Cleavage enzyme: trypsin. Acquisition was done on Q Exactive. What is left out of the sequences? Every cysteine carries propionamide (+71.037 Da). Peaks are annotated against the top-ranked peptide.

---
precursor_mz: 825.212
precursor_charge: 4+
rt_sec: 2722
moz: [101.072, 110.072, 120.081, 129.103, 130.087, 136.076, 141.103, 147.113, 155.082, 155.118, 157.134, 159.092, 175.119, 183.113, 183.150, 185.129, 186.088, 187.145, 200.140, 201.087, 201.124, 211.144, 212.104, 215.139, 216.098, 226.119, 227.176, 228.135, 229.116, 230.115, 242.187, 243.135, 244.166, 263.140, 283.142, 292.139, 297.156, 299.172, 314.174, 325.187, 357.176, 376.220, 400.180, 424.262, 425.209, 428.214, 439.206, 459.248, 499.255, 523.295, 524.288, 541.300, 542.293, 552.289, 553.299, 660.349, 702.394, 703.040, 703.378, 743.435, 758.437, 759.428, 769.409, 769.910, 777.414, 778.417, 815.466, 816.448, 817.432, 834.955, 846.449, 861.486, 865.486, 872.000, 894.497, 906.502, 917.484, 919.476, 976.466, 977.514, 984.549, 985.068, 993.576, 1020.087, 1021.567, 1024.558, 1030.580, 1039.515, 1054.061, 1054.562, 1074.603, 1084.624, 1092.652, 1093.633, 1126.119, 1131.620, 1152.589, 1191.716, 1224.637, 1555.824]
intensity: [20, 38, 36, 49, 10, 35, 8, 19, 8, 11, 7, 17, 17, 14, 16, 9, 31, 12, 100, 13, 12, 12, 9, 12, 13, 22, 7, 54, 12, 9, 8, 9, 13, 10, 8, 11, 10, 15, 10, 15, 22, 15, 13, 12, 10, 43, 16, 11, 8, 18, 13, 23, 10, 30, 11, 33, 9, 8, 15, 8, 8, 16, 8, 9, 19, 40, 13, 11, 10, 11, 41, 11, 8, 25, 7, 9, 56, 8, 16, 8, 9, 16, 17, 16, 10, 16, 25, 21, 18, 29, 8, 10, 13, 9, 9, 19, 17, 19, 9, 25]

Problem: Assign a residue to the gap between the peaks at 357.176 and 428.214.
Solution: The gap comes to 71.038. The residue that fits is alanine (A), residue mass 71.037.

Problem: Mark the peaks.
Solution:
| m/z | ion |
|---|---|
| 101.072 | immonium Q |
| 110.072 | immonium H |
| 120.081 | immonium F |
| 129.103 | y1-H2O |
| 130.087 | y1-NH3 |
| 147.113 | y1 |
| 155.082 | int PG |
| 157.134 | int AL-CO |
| 183.150 | int LP-CO |
| 185.129 | int AL |
| 187.145 | int TL-CO |
| 200.140 | a2 |
| 201.087 | int EA |
| 211.144 | int LP |
| 212.104 | int QT-H2O |
| 215.139 | int TL |
| 226.119 | int PQ |
| 228.135 | b2 |
| 230.115 | int QT |
| 242.187 | int LK |
| 243.135 | int IE |
| 292.139 | int PGH |
| 297.156 | int PGAA |
| 314.174 | int IEA |
| 325.187 | int PQV |
| 357.176 | b3 |
| 376.220 | y3 |
| 428.214 | b4 |
| 459.248 | y8++ |
| 523.295 | y4 |
| 541.300 | b5 |
| 660.349 | y5 |
| 703.040 | y20+++ |
| 703.378 | y20+++ isotope |
| 759.428 | y6 |
| 769.409 | y15-H2O++ |
| 769.910 | y15-NH3++ |
| 778.417 | y15++ |
| 815.466 | b15++ |
| 834.955 | y16++ |
| 846.449 | y7 |
| 872.000 | b16++ |
| 894.497 | b8 |
| 917.484 | y8 |
| 984.549 | b19++ |
| 993.576 | b9 |
| 1020.087 | b20++ |
| 1030.580 | y9 |
| 1054.061 | y20++ |
| 1054.562 | y20++ isotope |
| 1092.652 | b10 |
| 1126.119 | b22-NH3++ |
| 1131.620 | y10 |
| 1191.716 | b11 |
| 1555.824 | y15 |

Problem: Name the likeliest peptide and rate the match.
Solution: NIEALKPQVVVPGHFLPGAAQTLASVHFTQK
Est. probability: 0.99

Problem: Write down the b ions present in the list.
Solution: b2, b3, b4, b5, b8, b9, b10, b11, b15, b16, b19 and b20.